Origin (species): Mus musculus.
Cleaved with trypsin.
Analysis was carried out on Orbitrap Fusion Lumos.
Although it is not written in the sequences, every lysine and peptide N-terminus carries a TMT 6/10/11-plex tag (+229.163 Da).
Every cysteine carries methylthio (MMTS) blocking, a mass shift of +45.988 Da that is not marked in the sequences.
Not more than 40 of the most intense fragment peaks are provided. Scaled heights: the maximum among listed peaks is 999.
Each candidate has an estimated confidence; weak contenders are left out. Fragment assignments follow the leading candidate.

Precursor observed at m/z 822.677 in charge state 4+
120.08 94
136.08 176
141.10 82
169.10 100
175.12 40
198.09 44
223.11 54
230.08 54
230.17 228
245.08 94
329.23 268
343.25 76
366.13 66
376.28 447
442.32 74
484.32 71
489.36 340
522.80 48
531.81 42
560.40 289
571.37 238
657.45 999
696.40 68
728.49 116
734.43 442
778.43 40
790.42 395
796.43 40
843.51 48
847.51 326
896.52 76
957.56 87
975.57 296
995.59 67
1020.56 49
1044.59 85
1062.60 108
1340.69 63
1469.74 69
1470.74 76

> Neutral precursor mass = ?
3286.679 Da, from (m/z − 1.00728) × 4.

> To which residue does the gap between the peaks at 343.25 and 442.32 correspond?
With a residue mass of 99.07, valine (V) matches the gap of 99.07.

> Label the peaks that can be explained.
| m/z | ion |
|---|---|
| 376.28 | y1 |
| 489.36 | y2 |
| 560.40 | y3 |
| 657.45 | y4 |
| 329.23 | y4^2 |
| 728.49 | y5 |
| 843.51 | y6 |
| 957.56 | y7 |
| 343.25 | b1 |
| 442.32 | b2 |
| 571.37 | b3 |
| 734.43 | b4 |
| 847.51 | b5 |
| 975.57 | b6 |
| 1062.60 | b7 |
| 1340.69 | b9 |
| 1469.74 | b10 |
| 1044.59 | b7-18 |
| 141.10 | int(AP-28) |
| 169.10 | int(AP) |
| 230.08 | int(ND) |
| 245.08 | int(DE) |
| 366.13 | int(SYD) |
| 136.08 | Y immonium |
| 230.17 | tag ion |
| 1470.74 | b10 isotope |

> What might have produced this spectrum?
IVEYLQSYDEITAM(ox)TGDGVNDAPALK
Chance of being right: 99%
Other possibilities: none in contention

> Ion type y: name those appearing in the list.
y1, y2, y3, y4, y5, y6 and y7.

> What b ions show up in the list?
b1, b2, b3, b4, b5, b6, b7, b9 and b10.